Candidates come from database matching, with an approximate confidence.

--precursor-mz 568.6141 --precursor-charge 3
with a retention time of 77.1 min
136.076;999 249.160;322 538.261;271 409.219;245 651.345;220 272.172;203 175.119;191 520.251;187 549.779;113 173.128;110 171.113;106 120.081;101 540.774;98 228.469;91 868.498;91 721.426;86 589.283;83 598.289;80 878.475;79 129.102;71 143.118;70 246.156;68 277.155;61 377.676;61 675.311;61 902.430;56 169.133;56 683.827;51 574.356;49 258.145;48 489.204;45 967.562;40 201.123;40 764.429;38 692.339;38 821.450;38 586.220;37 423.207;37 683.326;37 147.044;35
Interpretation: none found
Precursor neutral mass: 1702.820 Da

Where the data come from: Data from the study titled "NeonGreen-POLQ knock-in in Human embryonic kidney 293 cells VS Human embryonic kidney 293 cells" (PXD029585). The sample was obtained from Homo sapiens. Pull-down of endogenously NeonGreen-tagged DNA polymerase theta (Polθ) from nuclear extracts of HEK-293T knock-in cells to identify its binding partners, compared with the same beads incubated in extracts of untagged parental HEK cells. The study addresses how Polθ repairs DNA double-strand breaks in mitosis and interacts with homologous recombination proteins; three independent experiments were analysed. Sample conditions: strain: HEK-293T; material: nuclear extract; extract: mNeonGreen-Trap immunoprecipitation. Proteins were subjected to digestion with trypsin. Fragmentation by HCD; spectra measured on Orbitrap Exploris 480.